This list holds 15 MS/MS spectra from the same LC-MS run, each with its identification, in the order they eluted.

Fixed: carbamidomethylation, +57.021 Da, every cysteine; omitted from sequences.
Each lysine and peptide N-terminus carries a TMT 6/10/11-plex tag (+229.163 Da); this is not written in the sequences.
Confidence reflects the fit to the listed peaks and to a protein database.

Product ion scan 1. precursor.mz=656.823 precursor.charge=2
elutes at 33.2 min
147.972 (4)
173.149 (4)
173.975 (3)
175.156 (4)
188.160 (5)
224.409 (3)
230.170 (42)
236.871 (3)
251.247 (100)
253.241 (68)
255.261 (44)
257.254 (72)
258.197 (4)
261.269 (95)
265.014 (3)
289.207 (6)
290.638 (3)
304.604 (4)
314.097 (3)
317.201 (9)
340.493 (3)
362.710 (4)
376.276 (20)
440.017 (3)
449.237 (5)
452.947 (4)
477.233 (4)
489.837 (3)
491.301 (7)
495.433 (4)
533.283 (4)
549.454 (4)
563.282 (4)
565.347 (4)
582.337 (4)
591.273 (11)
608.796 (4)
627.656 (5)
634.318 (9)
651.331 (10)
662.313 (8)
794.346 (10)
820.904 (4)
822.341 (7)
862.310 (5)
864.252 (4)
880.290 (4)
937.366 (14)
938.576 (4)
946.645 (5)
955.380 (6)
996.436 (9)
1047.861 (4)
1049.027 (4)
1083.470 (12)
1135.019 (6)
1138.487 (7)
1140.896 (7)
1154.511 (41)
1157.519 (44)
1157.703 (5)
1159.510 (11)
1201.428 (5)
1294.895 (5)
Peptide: SCNACDK, probability 90%
Protein's organism: Mytilus galloprovincialis
Peak labels: tag ion at 230.170; a1 at 289.207; b1 at 317.201; y1 at 376.276; a2 at 449.237; b2 at 477.233; y2 at 491.301; a3 at 563.282; b3 at 591.273; a4 at 634.318; y3 at 651.331; b4 at 662.313; a5 at 794.346; b5 at 822.341; b6 at 937.366; y6 at 996.436

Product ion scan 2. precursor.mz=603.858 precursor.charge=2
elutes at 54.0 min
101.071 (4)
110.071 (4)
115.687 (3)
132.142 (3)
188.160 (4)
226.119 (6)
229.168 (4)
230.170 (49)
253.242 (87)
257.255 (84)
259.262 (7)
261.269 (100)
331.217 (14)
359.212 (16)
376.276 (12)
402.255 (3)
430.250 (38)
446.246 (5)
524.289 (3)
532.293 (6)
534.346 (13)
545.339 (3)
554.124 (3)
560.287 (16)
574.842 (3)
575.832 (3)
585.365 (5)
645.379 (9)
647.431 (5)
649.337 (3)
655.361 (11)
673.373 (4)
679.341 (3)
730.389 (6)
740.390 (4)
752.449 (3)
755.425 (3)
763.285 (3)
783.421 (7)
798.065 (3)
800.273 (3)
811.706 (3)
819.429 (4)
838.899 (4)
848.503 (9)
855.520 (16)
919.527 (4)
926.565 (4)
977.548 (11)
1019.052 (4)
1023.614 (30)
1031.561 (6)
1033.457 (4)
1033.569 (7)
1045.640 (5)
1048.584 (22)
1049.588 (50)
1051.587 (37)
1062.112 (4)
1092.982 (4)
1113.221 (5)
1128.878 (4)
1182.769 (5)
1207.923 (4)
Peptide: ESNIGTK, probability 90%
Protein's organism: Mytilus galloprovincialis
Peak labels: tag ion at 230.170; a1 at 331.217; b1 at 359.212; y1 at 376.276; b2 at 446.246; a3 at 532.293; y3 at 534.346; b3 at 560.287; a4 at 645.379; y4 at 647.431; b4-H2O at 655.361; b4 at 673.373; b5 at 730.389; y6 at 848.503
Apparently also in the isolation window: EAPQQPAPEKPR, 3+, precursor 602.68. Ions: b2 at 430.250; b5 at 783.421; y5 at 855.520; y6 at 926.565; y7 at 1023.614

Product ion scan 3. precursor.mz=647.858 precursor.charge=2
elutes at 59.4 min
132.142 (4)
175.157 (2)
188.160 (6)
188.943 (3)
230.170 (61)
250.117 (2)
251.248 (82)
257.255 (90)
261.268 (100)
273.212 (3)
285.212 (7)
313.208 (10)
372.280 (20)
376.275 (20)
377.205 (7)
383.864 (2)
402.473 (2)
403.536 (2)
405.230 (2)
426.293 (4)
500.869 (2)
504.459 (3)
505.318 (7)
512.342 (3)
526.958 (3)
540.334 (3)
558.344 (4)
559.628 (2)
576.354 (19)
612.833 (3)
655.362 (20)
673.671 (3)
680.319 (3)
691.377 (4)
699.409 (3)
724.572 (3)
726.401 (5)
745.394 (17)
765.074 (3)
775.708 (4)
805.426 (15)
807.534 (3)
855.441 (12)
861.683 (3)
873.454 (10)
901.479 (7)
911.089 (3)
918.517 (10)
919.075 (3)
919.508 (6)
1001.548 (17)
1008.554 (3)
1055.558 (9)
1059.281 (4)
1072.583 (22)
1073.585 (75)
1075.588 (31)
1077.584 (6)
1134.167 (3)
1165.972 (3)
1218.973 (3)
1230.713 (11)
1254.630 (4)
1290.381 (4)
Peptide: M(ox)INDAEK, probability 90%
Peak labels: tag ion at 230.170; y1 at 376.275; b1 at 377.205; b2-CH4SO at 426.293; y2 at 505.318; b3-CH4SO at 540.334; y3-H2O at 558.344; y3 at 576.354; b4-CH4SO at 655.362; y4 at 691.377; b5-CH4SO at 726.401; y5 at 805.426; b6-CH4SO at 855.441; y6-NH3 at 901.479; y6 at 918.517

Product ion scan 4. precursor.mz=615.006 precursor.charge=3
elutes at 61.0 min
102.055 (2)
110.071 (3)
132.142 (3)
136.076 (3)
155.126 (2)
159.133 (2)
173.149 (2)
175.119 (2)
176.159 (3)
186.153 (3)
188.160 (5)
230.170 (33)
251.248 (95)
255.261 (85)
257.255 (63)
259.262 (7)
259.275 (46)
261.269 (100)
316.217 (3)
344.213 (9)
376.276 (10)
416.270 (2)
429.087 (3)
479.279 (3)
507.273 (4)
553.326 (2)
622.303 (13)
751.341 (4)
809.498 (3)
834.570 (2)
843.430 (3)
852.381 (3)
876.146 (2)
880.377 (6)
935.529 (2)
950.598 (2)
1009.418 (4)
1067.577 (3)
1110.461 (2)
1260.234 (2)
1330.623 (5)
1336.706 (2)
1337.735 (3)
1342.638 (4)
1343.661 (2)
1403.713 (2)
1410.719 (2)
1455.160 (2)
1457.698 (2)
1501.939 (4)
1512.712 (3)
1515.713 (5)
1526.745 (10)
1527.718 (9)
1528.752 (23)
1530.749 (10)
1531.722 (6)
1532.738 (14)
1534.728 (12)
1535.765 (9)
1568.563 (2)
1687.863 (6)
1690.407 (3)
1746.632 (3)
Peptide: NYDEEETKK, probability 90%
Protein's organism: Mytilus galloprovincialis
Peak labels: immonium E at 102.055; immonium Y at 136.076; tag ion at 230.170; a1 at 316.217; b1 at 344.213; y1 at 376.276; a2 at 479.279; b2 at 507.273; b3 at 622.303; b4 at 751.341; y3 at 834.570; b5 at 880.377; b6 at 1009.418; b7 at 1110.461; y7 at 1336.706

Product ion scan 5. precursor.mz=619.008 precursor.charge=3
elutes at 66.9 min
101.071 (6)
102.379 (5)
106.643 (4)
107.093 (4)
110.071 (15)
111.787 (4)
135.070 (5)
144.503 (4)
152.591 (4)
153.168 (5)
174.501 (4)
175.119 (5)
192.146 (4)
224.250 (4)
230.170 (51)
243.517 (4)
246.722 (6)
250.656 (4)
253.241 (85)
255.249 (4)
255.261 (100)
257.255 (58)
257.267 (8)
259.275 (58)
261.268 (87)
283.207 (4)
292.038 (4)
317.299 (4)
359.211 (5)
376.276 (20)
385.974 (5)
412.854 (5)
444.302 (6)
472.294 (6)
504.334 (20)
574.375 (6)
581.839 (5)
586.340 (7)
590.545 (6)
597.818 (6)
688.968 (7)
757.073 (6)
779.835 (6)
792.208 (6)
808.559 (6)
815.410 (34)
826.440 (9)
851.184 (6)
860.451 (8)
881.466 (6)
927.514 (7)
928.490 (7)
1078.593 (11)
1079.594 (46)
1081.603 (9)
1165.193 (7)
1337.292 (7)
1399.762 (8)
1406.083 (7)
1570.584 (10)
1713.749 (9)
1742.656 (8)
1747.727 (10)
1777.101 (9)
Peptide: ELNNDIAQSHGAK, probability 90%
Protein's organism: Mytilus galloprovincialis
Peak labels: immonium Q at 101.071; immonium H at 110.071; tag ion at 230.170; b1 at 359.211; y1 at 376.276; a2 at 444.302; b2 at 472.294; y3 at 504.334; b3 at 586.340; b5 at 815.410; y7 at 927.514; b6 at 928.490

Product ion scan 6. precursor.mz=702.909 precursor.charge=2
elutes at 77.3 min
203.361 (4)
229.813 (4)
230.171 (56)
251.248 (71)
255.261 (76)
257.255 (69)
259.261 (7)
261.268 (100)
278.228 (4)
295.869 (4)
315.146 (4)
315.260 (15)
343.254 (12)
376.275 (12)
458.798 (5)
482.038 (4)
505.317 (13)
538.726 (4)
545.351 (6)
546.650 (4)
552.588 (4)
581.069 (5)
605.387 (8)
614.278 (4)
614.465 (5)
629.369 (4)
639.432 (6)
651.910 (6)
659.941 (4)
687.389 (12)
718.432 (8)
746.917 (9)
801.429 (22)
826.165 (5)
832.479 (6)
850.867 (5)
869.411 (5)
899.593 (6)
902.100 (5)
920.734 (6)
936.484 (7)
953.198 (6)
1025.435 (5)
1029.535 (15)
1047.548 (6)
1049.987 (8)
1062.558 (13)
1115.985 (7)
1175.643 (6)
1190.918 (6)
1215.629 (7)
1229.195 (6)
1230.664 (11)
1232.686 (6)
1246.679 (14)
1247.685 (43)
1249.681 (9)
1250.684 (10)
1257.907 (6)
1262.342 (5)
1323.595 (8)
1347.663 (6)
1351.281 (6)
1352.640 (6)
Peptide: LTENNVEK, probability 98%
Protein's organism: Mytilus galloprovincialis
Peak labels: tag ion at 230.171; a1 at 315.260; b1 at 343.254; y1 at 376.275; y2 at 505.317; a3 at 545.351; b4 at 687.389; y4 at 718.432; b5 at 801.429; y5 at 832.479; b7 at 1029.535; y7 at 1062.558

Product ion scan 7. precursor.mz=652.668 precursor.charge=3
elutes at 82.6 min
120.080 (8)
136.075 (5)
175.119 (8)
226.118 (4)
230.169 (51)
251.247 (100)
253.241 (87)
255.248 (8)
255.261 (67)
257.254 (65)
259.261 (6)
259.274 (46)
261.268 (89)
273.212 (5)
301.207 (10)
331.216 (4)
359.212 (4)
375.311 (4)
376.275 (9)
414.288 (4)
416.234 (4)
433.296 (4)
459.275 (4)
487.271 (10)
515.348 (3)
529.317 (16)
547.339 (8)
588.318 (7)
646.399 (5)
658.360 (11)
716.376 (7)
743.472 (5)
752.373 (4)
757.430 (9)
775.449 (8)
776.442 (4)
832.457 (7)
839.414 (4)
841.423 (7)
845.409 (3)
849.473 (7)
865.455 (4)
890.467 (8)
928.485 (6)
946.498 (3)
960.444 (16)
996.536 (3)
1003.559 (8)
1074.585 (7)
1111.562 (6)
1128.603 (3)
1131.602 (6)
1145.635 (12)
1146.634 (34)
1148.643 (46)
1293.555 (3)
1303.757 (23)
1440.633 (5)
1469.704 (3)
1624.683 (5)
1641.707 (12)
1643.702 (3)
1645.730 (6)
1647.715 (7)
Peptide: EGATQEDFGEMKR, probability 90%
Peak labels: immonium F at 120.080; y1 at 175.119; tag ion at 230.169; a1 at 331.216; b1 at 359.212; b2 at 416.234; a3 at 459.275; b3 at 487.271; y2-NH3 at 515.348; b4 at 588.318; y3-NH3 at 646.399; b5 at 716.376; y5-NH3 at 832.457; b6 at 845.409; y5 at 849.473; b7 at 960.444; y6 at 996.536; y7 at 1111.562; b10 at 1293.555; y10 at 1469.704

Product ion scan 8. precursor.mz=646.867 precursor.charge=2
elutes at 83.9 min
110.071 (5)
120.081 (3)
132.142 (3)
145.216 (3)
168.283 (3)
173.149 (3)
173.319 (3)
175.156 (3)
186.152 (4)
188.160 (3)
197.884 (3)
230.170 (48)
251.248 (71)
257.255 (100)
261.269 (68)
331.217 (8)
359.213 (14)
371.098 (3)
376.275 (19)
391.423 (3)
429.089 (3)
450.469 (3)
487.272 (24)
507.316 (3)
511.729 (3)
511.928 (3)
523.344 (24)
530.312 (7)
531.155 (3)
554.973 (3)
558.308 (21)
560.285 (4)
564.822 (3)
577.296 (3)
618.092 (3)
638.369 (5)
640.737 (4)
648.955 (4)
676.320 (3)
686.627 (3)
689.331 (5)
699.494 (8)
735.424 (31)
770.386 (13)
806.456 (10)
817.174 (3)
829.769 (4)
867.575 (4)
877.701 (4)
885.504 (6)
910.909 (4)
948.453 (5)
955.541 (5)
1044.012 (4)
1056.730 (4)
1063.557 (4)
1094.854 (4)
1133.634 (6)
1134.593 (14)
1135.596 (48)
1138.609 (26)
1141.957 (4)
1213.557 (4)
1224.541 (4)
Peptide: EQAPDFK, probability 99%
Protein's organism: Mytilus galloprovincialis
Peak labels: immonium F at 120.081; tag ion at 230.170; a1 at 331.217; b1 at 359.213; y1 at 376.275; b2 at 487.272; y2 at 523.344; a3 at 530.312; b3 at 558.308; y3 at 638.369; y4 at 735.424; b5 at 770.386; y5 at 806.456

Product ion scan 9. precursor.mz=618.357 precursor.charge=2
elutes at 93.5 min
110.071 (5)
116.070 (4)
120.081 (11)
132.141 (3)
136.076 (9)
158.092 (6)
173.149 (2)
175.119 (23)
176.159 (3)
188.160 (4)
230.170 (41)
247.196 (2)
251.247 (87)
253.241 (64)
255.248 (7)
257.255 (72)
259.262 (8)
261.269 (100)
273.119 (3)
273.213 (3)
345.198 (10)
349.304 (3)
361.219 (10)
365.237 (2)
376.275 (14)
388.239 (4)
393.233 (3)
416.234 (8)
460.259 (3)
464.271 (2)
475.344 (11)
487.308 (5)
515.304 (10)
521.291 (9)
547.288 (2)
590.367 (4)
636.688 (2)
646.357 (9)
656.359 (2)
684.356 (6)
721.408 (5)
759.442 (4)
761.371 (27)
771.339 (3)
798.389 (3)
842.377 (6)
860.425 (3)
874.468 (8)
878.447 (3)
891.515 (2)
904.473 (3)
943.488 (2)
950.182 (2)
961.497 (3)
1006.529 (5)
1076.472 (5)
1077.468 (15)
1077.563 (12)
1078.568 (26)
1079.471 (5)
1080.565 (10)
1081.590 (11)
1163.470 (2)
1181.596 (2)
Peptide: DAVMDVK, probability 90%
Peak labels: tag ion at 230.170; b1 at 345.198; y1 at 376.275; a2 at 388.239; b2 at 416.234; y2 at 475.344; a3 at 487.308; b3 at 515.304; y3 at 590.367; y4 at 721.408; b5 at 761.371; b6 at 860.425; y6 at 891.515
Apparently also in the isolation window: TESVLDSVR, 2+, precursor 617.85. Ions: y1 at 175.119; y3 at 361.219; b2 at 460.259; b3 at 547.288; b4 at 646.357; b5 at 759.442; b6 at 874.468; y8 at 904.473; b7 at 961.497

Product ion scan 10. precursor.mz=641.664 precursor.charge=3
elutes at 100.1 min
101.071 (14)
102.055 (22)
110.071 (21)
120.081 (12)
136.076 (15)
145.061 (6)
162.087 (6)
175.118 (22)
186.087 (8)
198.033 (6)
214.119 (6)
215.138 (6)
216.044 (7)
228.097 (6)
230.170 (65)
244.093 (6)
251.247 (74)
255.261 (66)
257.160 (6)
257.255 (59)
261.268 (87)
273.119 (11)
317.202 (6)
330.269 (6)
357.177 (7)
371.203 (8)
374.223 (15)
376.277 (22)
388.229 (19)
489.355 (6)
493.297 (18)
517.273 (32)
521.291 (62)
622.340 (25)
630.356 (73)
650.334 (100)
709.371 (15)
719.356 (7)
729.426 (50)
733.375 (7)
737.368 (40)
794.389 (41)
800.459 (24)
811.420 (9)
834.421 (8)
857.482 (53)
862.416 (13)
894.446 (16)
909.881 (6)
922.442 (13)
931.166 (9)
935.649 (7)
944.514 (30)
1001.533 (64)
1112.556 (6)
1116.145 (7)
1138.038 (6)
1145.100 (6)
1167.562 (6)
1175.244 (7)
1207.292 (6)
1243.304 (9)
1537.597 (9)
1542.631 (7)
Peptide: SGFESGQGSGAVIENVR, probability 99%
Peak labels: immonium Q at 101.071; immonium E at 102.055; immonium F at 120.081; int SG at 145.061; y1 at 175.118; int GQ at 186.087; int NV at 214.119; tag ion at 230.170; int EN at 244.093; y2-NH3 at 257.160; int SGQ at 273.119; b1 at 317.202; int IEN at 357.177; y3-NH3 at 371.203; b2 at 374.223; y3 at 388.229; a3 at 493.297; y4 at 517.273; b3 at 521.291; a4 at 622.340; y5 at 630.356; b4 at 650.334; a5 at 709.371; b5-H2O at 719.356; y6 at 729.426; b5 at 737.368; b6 at 794.389; y7 at 800.459; y8 at 857.482; a7 at 894.446; b7 at 922.442; y9 at 944.514; y10 at 1001.533

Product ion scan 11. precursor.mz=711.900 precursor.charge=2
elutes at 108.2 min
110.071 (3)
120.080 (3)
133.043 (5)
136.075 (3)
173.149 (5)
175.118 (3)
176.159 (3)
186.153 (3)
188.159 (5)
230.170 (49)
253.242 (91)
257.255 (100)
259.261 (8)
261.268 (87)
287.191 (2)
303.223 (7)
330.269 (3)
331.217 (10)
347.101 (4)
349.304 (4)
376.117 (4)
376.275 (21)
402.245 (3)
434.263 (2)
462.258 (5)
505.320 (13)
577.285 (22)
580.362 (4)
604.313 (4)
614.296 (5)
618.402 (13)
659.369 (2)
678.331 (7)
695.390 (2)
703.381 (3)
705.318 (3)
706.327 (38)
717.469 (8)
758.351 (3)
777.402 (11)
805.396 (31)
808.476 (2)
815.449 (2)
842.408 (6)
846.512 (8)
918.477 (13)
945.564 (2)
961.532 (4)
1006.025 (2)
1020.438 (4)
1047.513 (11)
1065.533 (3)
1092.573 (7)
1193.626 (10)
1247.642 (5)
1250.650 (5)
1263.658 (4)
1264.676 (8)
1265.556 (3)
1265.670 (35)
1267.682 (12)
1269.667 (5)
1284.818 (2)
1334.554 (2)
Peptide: TMDEVIEK, probability 99%
Protein's organism: Mytilus galloprovincialis
Peak labels: tag ion at 230.170; a1 at 303.223; b1 at 331.217; int MDE at 376.117; y1 at 376.275; a2 at 434.263; b2 at 462.258; y2 at 505.320; b3 at 577.285; y3 at 618.402; a4 at 678.331; precursor-NH3++ at 703.381; b4 at 706.327; y4 at 717.469; a5 at 777.402; b5 at 805.396; y5 at 846.512; b6 at 918.477; y6 at 961.532; b7 at 1047.513; y7 at 1092.573

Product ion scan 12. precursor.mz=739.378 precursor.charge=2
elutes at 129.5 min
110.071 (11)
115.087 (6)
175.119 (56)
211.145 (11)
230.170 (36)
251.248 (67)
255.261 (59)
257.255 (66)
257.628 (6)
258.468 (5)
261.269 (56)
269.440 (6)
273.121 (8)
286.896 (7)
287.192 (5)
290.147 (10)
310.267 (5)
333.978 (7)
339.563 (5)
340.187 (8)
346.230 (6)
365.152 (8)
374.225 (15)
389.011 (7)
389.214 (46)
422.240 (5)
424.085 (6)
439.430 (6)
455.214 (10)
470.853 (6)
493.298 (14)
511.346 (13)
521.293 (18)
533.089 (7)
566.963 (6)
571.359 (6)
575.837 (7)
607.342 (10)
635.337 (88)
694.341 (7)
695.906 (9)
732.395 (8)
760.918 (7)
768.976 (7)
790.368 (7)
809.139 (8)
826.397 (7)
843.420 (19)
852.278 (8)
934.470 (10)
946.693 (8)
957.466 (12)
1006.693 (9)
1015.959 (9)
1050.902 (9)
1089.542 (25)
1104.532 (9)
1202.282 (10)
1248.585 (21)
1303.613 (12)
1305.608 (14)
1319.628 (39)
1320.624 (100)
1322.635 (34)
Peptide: GSFNPLEDVDR, probability 99%
Protein's organism: Mytilus galloprovincialis
Peak labels: y1 at 175.119; tag ion at 230.170; y2-NH3 at 273.121; b1 at 287.192; y2 at 290.147; int PLE at 340.187; a2 at 346.230; b2 at 374.225; y3 at 389.214; int PLED at 455.214; a3 at 493.298; b3 at 521.293; a4 at 607.342; b4 at 635.337; b5 at 732.395; y7-NH3 at 826.397; y7 at 843.420; y8 at 957.466; b8 at 1089.542; y9 at 1104.532

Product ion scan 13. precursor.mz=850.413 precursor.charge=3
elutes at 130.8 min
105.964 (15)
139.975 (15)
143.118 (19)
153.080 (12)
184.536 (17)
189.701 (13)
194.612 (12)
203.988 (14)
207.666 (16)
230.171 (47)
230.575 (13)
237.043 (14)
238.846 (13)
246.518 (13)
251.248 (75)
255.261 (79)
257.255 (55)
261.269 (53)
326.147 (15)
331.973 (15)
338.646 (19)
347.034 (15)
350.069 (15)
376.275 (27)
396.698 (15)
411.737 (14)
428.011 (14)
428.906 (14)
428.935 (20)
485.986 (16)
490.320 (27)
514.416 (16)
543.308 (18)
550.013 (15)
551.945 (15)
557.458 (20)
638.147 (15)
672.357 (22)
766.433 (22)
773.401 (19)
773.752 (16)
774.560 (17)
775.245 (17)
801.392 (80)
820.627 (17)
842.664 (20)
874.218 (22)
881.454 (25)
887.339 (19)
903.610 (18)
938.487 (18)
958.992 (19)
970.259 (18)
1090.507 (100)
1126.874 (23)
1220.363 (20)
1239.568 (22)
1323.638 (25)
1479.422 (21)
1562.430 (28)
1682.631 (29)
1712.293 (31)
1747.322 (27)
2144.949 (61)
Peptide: QGQEEMTGISSQYDFENK, probability 90%
Protein's organism: Mytilus galloprovincialis
Peak labels: tag ion at 230.171; y1 at 376.275; y2 at 490.320; b3 at 543.308; b4 at 672.357; y4 at 766.433; a5 at 773.401; b5 at 801.392; y5 at 881.454; b8 at 1090.507

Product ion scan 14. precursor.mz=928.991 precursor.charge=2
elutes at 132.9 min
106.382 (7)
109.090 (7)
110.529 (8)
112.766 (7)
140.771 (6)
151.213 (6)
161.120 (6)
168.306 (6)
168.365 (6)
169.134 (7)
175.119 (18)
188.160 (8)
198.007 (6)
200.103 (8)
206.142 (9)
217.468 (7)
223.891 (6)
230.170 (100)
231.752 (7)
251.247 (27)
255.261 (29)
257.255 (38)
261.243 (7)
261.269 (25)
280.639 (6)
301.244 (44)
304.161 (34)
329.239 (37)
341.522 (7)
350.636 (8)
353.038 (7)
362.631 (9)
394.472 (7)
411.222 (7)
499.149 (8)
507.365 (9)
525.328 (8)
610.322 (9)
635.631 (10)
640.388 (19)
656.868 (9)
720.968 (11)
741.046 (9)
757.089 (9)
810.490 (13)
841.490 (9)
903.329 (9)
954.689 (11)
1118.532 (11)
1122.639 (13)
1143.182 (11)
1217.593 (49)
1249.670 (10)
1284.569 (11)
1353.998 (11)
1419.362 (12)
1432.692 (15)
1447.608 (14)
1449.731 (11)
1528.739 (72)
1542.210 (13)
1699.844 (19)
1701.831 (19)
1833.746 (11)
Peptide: VPVDVAQAQVMADER, probability 90%
Peak labels: y1 at 175.119; tag ion at 230.170; a1 at 301.244; y2 at 304.161; b1 at 329.239; int PVDV at 411.222; int PVDVAQ at 610.322; b4 at 640.388; b6 at 810.490; y10 at 1118.532; y11 at 1217.593; y14 at 1528.739

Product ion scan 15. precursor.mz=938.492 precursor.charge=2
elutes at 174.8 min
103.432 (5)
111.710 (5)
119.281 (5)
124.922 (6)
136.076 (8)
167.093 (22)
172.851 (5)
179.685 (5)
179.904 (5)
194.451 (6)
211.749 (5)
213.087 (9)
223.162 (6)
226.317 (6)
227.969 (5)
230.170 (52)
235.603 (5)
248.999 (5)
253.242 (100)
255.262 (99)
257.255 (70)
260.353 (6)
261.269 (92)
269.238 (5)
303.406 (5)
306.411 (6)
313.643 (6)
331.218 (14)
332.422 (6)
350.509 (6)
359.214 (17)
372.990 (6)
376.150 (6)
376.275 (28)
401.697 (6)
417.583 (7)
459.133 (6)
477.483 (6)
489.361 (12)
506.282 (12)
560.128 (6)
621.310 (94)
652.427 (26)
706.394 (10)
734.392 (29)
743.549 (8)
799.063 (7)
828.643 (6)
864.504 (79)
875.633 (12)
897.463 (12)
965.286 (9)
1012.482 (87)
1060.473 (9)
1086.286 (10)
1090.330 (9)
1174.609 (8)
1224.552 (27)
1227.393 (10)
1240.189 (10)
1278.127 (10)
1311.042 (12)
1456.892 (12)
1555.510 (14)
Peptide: EFDLYDPDYLK, probability 99%
Protein's organism: Mytilus galloprovincialis
Peak labels: immonium Y at 136.076; tag ion at 230.170; a1 at 331.218; b1 at 359.214; int YDP at 376.150; y1 at 376.275; y2 at 489.361; b2 at 506.282; b3 at 621.310; y3 at 652.427; a4 at 706.394; b4 at 734.392; y5 at 864.504; b5 at 897.463; b6 at 1012.482; b8 at 1224.552

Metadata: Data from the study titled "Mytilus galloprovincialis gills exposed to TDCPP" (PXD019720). Species of origin: Mytilus galloprovincialis. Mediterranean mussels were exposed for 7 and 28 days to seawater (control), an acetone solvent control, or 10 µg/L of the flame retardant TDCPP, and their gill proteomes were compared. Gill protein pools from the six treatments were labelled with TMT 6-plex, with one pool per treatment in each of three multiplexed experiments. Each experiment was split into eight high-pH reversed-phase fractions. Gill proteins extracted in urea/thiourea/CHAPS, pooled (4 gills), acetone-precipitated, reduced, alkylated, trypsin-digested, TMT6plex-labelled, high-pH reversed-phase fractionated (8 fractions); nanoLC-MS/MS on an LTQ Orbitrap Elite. Recorded for this sample: run type: fraction series; material: gills; mixed conditions: control, solvent control (acetone) and TDCPP 10 µg/L at 7 and 28 days; extract: high pH reversed-phase peptide fraction; fraction: fraction 3. For digestion, trypsin was used. What were the spectra measured on? LTQ Orbitrap Elite.